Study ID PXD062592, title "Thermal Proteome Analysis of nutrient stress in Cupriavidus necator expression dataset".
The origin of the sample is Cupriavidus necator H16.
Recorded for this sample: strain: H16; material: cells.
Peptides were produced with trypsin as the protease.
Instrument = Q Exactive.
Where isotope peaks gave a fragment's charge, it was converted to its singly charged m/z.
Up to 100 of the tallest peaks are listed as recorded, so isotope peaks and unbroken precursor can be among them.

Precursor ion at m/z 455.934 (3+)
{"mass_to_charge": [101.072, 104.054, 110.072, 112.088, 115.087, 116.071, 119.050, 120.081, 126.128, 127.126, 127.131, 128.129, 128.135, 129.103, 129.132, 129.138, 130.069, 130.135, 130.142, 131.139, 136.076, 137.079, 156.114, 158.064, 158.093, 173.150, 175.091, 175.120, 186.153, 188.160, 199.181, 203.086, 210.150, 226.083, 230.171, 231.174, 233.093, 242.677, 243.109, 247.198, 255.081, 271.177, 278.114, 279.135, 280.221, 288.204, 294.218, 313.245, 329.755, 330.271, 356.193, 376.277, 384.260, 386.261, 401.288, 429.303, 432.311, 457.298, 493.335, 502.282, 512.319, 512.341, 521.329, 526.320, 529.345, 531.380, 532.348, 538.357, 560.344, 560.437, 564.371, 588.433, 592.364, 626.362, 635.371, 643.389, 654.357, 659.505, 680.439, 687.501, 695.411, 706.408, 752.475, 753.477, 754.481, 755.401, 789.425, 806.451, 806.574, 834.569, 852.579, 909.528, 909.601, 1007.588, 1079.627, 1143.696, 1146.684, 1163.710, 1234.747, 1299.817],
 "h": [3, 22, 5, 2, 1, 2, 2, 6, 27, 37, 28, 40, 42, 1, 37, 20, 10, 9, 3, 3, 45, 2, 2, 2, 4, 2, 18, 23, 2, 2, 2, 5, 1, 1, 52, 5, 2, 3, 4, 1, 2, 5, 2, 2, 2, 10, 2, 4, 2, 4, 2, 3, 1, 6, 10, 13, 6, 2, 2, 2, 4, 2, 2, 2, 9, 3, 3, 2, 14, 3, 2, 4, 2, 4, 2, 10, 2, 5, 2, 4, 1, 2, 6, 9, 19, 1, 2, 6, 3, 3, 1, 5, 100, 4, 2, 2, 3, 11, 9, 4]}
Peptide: MAK[+229.1629]YNQLLR (99%)
PTMs: a TMT 6/10/11-plex tag on K3 | Elemental formula: C58[13C]4H105N16[15N]O15S | Theoretical neutral mass: 1364.7801 Da | Intensity explained: 64% | Cleavages seen: 8 of 8 | Protein: Enolase (eno, Q0KCE2) | Organism: Cupriavidus necator | Neutral mass: 1364.780 Da
Peak labels:
175.120	y1 +R
288.204	y2 +L
401.288	y3 +L
529.345	y4 +Q
643.389	y5 +N
806.451	y6 +Y
1163.710	y7 +K[+229.1629]
1234.747	y8 +A
203.086	b2 +MA
560.344	b3 +K[+229.1629]
158.093	y1-NH3
271.177	y2-NH3
384.260	y3-NH3
512.319	y4-NH3
626.362	y5-NH3
789.425	y6-NH3
1146.684	y7-NH3
175.091	a2
532.348	a3
356.193	int(NQL)
592.364	int(AK[+229.1629]Y)
635.371	int(K[+229.1629]YN)
706.408	int(AK[+229.1629]YN)
101.072	immonium Q
104.054	immonium M
112.088	immonium R-NH3
136.076	immonium Y
230.171	intact tag
126.128	reporter
127.126	reporter
127.131	reporter
128.129	reporter
128.135	reporter
129.132	reporter
129.138	reporter
130.135	reporter
130.142	reporter
131.139	reporter
137.079	immonium Y M+1
231.174	intact tag M+1